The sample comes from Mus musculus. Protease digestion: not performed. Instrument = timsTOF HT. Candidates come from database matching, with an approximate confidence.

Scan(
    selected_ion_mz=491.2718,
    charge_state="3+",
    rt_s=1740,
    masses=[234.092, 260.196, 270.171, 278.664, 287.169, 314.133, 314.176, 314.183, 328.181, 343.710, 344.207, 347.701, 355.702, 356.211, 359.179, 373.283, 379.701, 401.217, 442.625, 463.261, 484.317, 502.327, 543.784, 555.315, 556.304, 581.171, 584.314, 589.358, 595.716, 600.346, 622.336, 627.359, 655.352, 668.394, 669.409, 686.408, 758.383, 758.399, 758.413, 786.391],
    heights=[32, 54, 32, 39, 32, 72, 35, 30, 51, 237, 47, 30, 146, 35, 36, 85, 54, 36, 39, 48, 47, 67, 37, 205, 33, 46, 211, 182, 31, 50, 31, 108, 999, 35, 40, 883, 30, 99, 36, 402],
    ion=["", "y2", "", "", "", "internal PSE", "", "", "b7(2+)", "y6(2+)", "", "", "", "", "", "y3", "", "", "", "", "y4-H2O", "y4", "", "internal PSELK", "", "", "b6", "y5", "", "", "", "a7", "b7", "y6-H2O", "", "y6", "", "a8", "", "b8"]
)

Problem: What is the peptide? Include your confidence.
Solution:
1) AGLRGEAMPSELKL | 99%

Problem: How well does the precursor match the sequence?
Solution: Computed m/z 491.2694, giving +4.8 ppm error.

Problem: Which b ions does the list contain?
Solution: b6, b7 and b8.